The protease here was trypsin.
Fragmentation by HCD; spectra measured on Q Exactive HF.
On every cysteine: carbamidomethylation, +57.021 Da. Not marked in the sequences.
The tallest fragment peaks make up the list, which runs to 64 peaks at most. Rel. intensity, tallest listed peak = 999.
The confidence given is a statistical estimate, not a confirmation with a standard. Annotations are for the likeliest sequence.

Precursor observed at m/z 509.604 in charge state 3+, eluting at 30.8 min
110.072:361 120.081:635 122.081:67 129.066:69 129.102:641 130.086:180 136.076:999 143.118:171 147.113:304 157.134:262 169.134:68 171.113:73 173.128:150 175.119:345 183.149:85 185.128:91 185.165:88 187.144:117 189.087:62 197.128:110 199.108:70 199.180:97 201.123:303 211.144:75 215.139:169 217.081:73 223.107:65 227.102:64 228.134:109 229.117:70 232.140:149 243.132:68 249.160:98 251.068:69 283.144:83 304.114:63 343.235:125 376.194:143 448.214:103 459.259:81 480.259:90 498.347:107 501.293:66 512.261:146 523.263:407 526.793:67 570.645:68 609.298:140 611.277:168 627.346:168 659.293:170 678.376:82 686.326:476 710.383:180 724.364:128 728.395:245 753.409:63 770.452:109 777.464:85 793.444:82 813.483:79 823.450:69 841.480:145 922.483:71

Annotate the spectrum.
y_1 +R (175.119), y_3 +NS (376.194), y_4 +F (523.263), y_5 +Y (686.326), b_5 (627.346), b_6 +T (728.395), b_7 +L (841.480), b_6-H2O (710.383), a_7 (813.483), immonium F (120.081), immonium Y (136.076)

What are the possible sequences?
LRDIETLYFNSR
Posterior probability: 99%

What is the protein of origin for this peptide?
VWFA domain-containing protein (pdam_00012401, A0A3M6TZ30, Pocillopora damicornis), residues 158 to 169 (other genes whose proteins hold it: 1).

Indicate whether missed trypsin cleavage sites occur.
The missed-cleavage count is 1, with no cut after R2.